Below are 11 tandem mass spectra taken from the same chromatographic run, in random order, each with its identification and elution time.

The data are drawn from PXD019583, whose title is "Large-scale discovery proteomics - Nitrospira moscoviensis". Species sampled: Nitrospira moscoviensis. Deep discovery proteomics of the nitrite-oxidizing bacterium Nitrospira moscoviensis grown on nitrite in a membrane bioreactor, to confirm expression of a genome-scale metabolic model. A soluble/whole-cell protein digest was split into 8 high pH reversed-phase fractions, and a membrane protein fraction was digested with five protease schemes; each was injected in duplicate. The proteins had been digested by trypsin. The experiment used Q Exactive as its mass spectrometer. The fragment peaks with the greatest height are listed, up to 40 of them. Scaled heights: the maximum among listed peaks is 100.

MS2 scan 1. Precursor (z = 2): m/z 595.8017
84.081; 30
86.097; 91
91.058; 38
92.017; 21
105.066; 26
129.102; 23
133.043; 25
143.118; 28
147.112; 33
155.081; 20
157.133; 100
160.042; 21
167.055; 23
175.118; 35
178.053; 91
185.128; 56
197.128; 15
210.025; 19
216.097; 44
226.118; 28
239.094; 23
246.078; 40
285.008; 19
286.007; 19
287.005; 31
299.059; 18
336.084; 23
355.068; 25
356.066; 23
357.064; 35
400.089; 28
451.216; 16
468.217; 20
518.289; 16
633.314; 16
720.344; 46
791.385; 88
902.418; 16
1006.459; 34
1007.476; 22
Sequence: ALSQASDELTR
Chance of being right: 0.99
Also possible: nothing close
Annotation: Imm-L/I at 86.097 | a2 at 157.133 | y1 at 175.118 | b2 at 185.128 | y8-H2O++ at 451.216 | y4 at 518.289 | y5 at 633.314 | y6 at 720.344 | y7 at 791.385 | y8-NH3 at 902.418 | y9 at 1006.459
Elution time: 30.4 minutes

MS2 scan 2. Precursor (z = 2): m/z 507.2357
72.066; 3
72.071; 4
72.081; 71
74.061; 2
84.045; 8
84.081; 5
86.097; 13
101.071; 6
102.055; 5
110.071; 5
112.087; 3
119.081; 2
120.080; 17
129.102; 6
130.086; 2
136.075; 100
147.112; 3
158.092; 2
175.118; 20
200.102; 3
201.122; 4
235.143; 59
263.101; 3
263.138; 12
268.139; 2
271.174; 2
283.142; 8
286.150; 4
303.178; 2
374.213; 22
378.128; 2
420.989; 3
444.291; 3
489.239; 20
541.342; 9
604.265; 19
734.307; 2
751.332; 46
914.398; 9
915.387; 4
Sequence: VYFDDAQR
Chance of being right: 0.99
Also possible: nothing close
Annotation: Imm-V at 72.081 | Imm-Q-NH3 at 84.045 | Imm-Q at 101.071 | Imm-R-NH3 at 112.087 | Imm-F at 120.080 | Imm-Y at 136.075 | y1-NH3 at 158.092 | y1 at 175.118 | AQ internal at 200.102 | a2 at 235.143 | FD internal at 263.101 | b2 at 263.138 | y2-NH3 at 286.150 | y2 at 303.178 | y3 at 374.213 | FDD internal at 378.128 | y4 at 489.239 | y5 at 604.265 | y6-NH3 at 734.307 | y6 at 751.332 | y7 at 914.398
Elution time: 30.5 minutes

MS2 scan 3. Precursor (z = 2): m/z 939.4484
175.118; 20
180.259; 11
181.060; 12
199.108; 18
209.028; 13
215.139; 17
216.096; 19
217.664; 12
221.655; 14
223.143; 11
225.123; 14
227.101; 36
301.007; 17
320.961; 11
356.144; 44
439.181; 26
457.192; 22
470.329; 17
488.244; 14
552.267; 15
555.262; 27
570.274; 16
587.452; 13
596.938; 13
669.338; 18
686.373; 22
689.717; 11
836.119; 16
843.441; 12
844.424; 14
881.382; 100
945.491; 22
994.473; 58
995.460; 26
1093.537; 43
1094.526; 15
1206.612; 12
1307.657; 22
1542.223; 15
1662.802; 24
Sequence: SQPEETLVLPNDEHNR
Chance of being right: 0.99
Also possible: nothing close
Annotation: y1 at 175.118 | b2 at 216.096 | PEE internal at 356.144 | PEET internal at 457.192 | y4 at 555.262 | PEETL internal at 570.274 | PEETLV internal at 669.338 | y7 at 881.382 | y8 at 994.473 | y9 at 1093.537 | y10 at 1206.612 | y11 at 1307.657 | y14 at 1662.802
Elution time: 40.5 minutes

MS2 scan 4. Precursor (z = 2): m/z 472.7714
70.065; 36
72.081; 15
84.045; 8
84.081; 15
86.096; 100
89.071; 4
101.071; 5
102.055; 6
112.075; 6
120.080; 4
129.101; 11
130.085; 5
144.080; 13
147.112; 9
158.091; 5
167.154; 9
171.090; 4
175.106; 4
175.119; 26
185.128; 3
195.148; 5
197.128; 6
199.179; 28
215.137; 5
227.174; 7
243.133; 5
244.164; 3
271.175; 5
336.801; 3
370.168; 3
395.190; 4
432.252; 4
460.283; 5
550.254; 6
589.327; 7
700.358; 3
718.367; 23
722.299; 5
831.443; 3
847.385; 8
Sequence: LLEETALR
Chance of being right: 0.99
Also possible: nothing close
Annotation: Imm-E-H2O at 84.045 | Imm-L/I at 86.096 | Imm-E at 102.055 | y1-NH3 at 158.091 | y1 at 175.119 | AL internal at 185.128 | a2 at 199.179 | LE-CO internal at 215.137 | b2 at 227.174 | LE internal at 243.133 | y2-NH3 at 271.175 | y4 at 460.283 | y5 at 589.327 | y6-H2O at 700.358 | y6 at 718.367 | y7 at 831.443
Elution time: 37.0 minutes

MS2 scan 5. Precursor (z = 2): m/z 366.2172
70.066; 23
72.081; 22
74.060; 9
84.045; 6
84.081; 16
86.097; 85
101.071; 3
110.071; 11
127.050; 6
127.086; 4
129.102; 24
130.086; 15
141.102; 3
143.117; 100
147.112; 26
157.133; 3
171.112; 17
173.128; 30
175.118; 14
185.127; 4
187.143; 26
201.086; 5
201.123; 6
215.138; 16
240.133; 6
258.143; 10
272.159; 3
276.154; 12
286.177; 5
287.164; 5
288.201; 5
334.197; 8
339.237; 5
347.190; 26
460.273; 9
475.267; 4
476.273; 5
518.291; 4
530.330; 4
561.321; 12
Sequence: GLTLAEK
Chance of being right: 0.99
Also possible: nothing close
Annotation: Imm-T at 74.060 | Imm-E-H2O at 84.045 | Imm-K-NH3 at 84.081 | Imm-L/I at 86.097 | y1-H2O at 129.102 | y1-NH3 at 130.086 | a2 at 143.117 | y1 at 147.112 | LA-CO internal at 157.133 | b2 at 171.112 | LA internal at 185.127 | LT-CO internal at 187.143 | AE internal at 201.086 | LT internal at 215.138 | y2-H2O at 258.143 | b3 at 272.159 | y2 at 276.154 | TLA internal at 286.177 | y3 at 347.190 | y4 at 460.273 | y5 at 561.321
Elution time: 17.4 minutes

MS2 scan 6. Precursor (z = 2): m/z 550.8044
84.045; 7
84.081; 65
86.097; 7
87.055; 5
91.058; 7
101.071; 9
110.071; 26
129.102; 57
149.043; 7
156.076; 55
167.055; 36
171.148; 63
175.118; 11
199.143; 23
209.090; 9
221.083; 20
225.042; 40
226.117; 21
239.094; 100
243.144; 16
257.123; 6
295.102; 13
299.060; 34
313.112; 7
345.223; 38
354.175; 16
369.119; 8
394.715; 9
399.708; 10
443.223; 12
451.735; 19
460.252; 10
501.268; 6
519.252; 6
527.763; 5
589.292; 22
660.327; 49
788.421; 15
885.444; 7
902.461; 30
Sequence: VVNKAEDLGR
Chance of being right: 0.99
Also possible: nothing close
Annotation: Imm-E-H2O at 84.045 | Imm-K-NH3 at 84.081 | Imm-L/I at 86.097 | Imm-N at 87.055 | a2 at 171.148 | y1 at 175.118 | b2 at 199.143 | y3 at 345.223 | y7++ at 394.715 | y4-NH3 at 443.223 | y8++ at 451.735 | y4 at 460.252 | y9++ at 501.268 | y5 at 589.292 | y6 at 660.327 | y7 at 788.421 | y8-NH3 at 885.444 | y8 at 902.461
Elution time: 11.8 minutes

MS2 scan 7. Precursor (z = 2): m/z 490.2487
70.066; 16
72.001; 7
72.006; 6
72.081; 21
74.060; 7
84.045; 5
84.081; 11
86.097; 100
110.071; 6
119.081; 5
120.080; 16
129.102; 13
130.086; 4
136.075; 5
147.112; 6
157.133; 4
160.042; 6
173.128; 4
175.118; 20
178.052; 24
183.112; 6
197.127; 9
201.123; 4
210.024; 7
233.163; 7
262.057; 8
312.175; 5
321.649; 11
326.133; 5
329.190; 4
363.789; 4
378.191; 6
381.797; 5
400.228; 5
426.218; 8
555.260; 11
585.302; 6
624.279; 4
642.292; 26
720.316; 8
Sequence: [-17.0265]-QLLSENHR
Chance of being right: 0.99
Also possible: nothing close
Annotation: a1 at 84.045 | Imm-L/I at 86.097 | Imm-H at 110.071 | LS-CO internal at 173.128 | y1 at 175.118 | LS-H2O internal at 183.112 | a2 at 197.127 | LS internal at 201.123 | y2 at 312.175 | y5++ at 321.649 | y6++ at 378.191 | y3 at 426.218 | y4 at 555.260 | y5-H2O at 624.279 | y5 at 642.292
Elution time: 27.0 minutes

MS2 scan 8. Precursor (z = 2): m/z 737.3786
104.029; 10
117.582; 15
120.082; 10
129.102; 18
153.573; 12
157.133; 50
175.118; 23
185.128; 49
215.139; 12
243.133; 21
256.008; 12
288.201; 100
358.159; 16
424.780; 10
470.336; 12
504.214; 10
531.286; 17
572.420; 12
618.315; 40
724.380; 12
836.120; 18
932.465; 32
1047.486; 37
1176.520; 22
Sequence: ALLEDSNLSGADLR
Chance of being right: 0.99
Also possible: nothing close
Annotation: a2 at 157.133 | y1 at 175.118 | b2 at 185.128 | LE-CO internal at 215.139 | LE internal at 243.133 | y2 at 288.201 | LED internal at 358.159 | y5 at 531.286 | y6 at 618.315 | y9 at 932.465 | y10 at 1047.486 | y11 at 1176.520
Elution time: 59.7 minutes

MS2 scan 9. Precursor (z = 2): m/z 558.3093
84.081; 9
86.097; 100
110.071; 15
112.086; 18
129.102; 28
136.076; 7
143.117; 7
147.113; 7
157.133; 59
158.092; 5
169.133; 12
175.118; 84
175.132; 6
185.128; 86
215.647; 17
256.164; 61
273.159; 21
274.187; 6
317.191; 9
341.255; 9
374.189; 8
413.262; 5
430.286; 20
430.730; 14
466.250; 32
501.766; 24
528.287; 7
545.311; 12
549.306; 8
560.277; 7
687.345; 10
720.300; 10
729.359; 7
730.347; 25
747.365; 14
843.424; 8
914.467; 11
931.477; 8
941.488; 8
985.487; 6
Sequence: LAAISDDVRR
Chance of being right: 0.99
Also possible: nothing close
Annotation: Imm-L/I at 86.097 | Imm-R-NH3 at 112.086 | a2 at 157.133 | y1-NH3 at 158.092 | y1 at 175.118 | b2 at 185.128 | b3 at 256.164 | y6++ at 374.189 | y3-NH3 at 413.262 | y3 at 430.286 | y7++ at 430.730 | y8++ at 466.250 | y9++ at 501.766 | y4-NH3 at 528.287 | y4 at 545.311 | prec-H2O++ at 549.306 | y6-H2O at 729.359 | y6-NH3 at 730.347 | y6 at 747.365 | y7-NH3 at 843.424 | y8-NH3 at 914.467
Elution time: 24.4 minutes

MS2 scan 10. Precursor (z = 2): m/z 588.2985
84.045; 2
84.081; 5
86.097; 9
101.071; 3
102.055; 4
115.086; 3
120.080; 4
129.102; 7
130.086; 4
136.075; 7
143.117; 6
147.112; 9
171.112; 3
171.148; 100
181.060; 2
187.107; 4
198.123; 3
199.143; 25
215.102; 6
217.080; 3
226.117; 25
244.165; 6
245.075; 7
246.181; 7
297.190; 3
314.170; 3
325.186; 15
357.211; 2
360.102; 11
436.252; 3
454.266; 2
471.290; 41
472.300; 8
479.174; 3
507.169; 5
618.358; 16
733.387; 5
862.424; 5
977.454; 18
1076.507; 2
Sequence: VVDEDFPQVK
Chance of being right: 0.99
Also possible: nothing close
Annotation: Imm-E-H2O at 84.045 | Imm-K-NH3 at 84.081 | Imm-Q at 101.071 | Imm-E at 102.055 | Imm-F at 120.080 | y1-H2O at 129.102 | y1-NH3 at 130.086 | y1 at 147.112 | a2 at 171.148 | VD-CO internal at 187.107 | PQ-CO internal at 198.123 | b2 at 199.143 | VD internal at 215.102 | DE-CO internal at 217.080 | PQ internal at 226.117 | DE internal at 245.075 | y2 at 246.181 | b3 at 314.170 | PQV internal at 325.186 | y3-NH3 at 357.211 | DED internal at 360.102 | y4-NH3 at 454.266 | y4 at 471.290 | DEDF internal at 507.169 | y5 at 618.358 | y6 at 733.387 | y7 at 862.424 | y8 at 977.454
Elution time: 42.7 minutes

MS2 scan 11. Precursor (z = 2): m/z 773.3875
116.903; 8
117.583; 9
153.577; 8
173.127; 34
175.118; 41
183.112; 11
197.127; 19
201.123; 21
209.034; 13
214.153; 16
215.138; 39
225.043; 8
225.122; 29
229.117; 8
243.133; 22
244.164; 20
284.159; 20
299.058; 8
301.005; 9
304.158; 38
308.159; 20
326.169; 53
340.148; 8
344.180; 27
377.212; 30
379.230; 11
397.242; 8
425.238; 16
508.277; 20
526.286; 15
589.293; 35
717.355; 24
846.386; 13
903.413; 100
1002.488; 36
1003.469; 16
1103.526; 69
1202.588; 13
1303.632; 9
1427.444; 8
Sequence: ELTVTVGEQPDTTR
Chance of being right: 0.99
Also possible: nothing close
Annotation: TV-CO internal at 173.127 | y1 at 175.118 | TV-H2O internal at 183.112 | TV internal at 201.123 | a2 at 215.138 | b2-H2O at 225.122 | b2 at 243.133 | b3-H2O at 326.169 | b3 at 344.180 | y3 at 377.212 | b4-H2O at 425.238 | b5-H2O at 526.286 | y5 at 589.293 | y6 at 717.355 | y7 at 846.386 | y8 at 903.413 | y9 at 1002.488 | y10 at 1103.526 | y11 at 1202.588 | y12 at 1303.632
Elution time: 43.3 minutes